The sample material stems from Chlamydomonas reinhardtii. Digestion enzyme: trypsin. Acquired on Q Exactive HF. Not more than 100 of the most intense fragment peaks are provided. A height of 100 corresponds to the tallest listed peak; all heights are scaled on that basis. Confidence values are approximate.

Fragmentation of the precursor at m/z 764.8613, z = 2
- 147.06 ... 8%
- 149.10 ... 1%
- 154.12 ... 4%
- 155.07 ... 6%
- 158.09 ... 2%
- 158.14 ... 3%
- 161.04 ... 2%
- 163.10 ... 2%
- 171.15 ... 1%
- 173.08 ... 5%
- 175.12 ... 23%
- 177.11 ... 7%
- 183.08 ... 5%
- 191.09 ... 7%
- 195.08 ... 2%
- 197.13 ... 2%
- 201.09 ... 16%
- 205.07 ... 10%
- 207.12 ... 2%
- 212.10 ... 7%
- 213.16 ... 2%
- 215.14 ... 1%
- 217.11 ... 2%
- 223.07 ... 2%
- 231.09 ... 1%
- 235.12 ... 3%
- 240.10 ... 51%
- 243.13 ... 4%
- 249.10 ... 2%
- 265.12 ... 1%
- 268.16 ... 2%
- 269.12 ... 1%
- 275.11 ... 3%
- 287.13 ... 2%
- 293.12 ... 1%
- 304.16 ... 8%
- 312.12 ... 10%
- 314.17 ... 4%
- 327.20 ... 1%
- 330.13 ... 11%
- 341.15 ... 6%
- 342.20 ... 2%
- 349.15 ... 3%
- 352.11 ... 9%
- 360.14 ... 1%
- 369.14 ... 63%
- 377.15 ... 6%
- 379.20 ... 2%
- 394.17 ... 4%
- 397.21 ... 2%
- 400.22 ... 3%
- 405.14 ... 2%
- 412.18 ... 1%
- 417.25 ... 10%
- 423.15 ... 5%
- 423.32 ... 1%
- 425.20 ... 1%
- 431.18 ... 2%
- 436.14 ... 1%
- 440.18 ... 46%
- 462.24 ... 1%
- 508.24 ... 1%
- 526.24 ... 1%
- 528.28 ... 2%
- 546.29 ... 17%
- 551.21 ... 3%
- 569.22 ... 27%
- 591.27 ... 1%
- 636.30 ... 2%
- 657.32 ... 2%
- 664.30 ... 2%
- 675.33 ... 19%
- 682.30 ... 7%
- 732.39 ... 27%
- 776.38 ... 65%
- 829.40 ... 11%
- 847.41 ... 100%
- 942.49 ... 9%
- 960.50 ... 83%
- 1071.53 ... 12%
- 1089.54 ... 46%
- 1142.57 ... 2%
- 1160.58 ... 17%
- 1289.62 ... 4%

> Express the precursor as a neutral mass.
The m/z less the proton mass (1.00728), all multiplied by 2, is 1527.708 Da.

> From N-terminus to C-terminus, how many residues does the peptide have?
13 residues long.

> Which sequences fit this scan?
(pyro)-QQEAELATEELER, confident

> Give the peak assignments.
{"y1-NH3": 158.09, "y1": 175.12, "EA-H2O internal": 183.08, "EA internal": 201.09, "a2": 212.10, "EL-CO internal": 215.14, "b2-NH3": 223.07, "b2": 240.10, "EL internal": 243.13, "y2-NH3": 287.13, "y2": 304.16, "EAE-H2O internal": 312.12, "AEL internal": 314.17, "EAE internal": 330.13, "a3": 341.15, "b3-NH3": 352.11, "TEE internal": 360.14, "b3": 369.14, "y3-NH3": 400.22, "a4": 412.18, "y3": 417.25, "b4-NH3": 423.15, "ATEE internal": 431.18, "b4": 440.18, "y4-H2O": 528.28, "y4": 546.29, "b5-H2O": 551.21, "b5": 569.22, "y5-H2O": 657.32, "y5": 675.33, "b6": 682.30, "y6": 776.38, "y7-H2O": 829.40, "y7": 847.41, "y8-H2O": 942.49, "y8": 960.50, "y9-H2O": 1071.53, "y9": 1089.54, "y10-H2O": 1142.57, "y10": 1160.58, "y11": 1289.62}